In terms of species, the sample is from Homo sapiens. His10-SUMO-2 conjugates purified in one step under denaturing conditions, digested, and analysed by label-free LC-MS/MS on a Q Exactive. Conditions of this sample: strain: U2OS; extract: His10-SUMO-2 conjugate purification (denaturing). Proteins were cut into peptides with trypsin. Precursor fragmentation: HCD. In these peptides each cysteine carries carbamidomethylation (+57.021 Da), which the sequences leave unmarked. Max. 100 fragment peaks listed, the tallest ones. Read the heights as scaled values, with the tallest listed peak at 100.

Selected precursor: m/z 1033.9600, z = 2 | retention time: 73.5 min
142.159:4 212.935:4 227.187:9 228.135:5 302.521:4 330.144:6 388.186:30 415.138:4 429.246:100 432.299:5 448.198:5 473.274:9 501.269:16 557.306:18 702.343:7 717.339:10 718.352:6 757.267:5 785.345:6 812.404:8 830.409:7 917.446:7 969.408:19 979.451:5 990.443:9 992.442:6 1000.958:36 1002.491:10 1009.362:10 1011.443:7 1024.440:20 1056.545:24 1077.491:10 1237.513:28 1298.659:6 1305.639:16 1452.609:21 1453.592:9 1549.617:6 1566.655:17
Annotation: 429.246 [y4], 557.306 [y5 +Q], 717.339 [y6 +C], 917.446 [y8 +SL], 1077.491 [y9 +C], 1452.609 [y12 +SQC], 1566.655 [y13 +N], 388.186 [b3 +[-17.0265]-QYL], 501.269 [b4 +I], 702.343 [b6 +NS], 830.409 [b7 +Q], 990.443 [b8 +C], 1237.513 [b10 +CS], 1549.617 [y13-17], 812.404 [b7-18], 473.274 [a4], 228.135 [internal IN], 330.144 [internal NSQ]
Hits:
1. [-17.0265]-QYLINSQCCSLCQPGQK, probability 0.99
Modified residues: cyclisation to pyroglutamate on the N-terminus; Precursor mass error: +1.7 ppm; Explained intensity: 59%; Bonds covered: 11 of 16; Organism: Homo sapiens; Measured neutral mass: 2065.905 Da; Stretches of unproven order: Q1-L3, P14-K17